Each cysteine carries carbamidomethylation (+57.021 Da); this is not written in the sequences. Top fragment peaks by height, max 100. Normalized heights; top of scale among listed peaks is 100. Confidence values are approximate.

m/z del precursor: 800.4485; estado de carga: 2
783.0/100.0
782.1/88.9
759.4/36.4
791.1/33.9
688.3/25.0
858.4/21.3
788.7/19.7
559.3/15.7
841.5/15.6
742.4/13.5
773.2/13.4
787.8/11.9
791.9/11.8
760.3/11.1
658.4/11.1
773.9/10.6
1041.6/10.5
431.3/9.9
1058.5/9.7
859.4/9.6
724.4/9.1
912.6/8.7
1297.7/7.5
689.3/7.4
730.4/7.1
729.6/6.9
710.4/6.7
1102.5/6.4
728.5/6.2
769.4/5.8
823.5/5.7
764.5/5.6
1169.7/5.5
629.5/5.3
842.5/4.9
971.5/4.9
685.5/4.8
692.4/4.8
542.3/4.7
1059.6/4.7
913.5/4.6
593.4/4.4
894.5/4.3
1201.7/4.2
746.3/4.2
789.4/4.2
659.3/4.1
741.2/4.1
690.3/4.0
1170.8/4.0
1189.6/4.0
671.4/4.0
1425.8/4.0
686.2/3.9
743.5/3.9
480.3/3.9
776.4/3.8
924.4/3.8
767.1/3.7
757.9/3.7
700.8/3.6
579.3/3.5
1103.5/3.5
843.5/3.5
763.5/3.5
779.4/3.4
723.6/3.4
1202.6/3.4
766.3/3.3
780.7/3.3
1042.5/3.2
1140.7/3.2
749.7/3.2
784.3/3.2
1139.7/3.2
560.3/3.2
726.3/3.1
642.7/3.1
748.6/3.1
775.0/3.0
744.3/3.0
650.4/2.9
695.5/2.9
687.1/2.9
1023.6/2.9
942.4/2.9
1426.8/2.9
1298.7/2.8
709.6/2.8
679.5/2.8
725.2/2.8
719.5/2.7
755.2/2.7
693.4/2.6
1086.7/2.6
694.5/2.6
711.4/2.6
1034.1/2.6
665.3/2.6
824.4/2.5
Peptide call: LLALMSLVAEQQQR - 99%
Cleavages seen: 10 of 13
Protein: Uncharacterized protein (CHLRE_03g148300v5, A0A2K3DVI2)
Taxon: Chlamydomonas reinhardtii
Observed mass: 1598.882 Da
Peak labels: y6 759.4, parent-H2O(2+) 791.1, y5 688.3, y7 858.4, y4 559.3, b8 841.5, b7 742.4, y6 13C 760.3, b10 1041.6, y3 431.3, y9 1058.5, y7 13C 859.4, b7-H2O 724.4, b9 912.6, b12 1297.7, y5 13C 689.3, b8-H2O 823.5, b11 1169.7, b6 629.5, b8 13C 842.5, y8 971.5, y9 13C 1059.6, b9 13C 913.5, b9-H2O 894.5, b11 13C 1170.8, y10 1189.6, b13 1425.8, b7 13C 743.5, b10 13C 1042.5, y4 13C 560.3, b10-H2O 1023.6, b13 13C 1426.8, b12 13C 1298.7, b7-H2O 13C 725.2, b8-H2O 13C 824.4

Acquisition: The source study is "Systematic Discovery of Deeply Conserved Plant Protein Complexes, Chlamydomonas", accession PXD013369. The specimen is from Chlamydomonas reinhardtii. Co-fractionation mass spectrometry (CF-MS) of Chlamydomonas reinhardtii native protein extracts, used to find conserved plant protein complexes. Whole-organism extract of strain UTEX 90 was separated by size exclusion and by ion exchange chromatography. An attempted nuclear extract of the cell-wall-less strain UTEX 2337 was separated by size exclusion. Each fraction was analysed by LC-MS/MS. Experimental condition: run type: fraction series; strain: UTEX 2337 (cell wall-less); material: whole cells; extract: nuclear extract (CelLytic PN kit); method: size exclusion fractionation (BioSep-SEC-s4000), Orbitrap Fusion; fraction: 14. For digestion, trypsin was used. Fragments were measured at unit resolution, so match them within 0.5 m/z.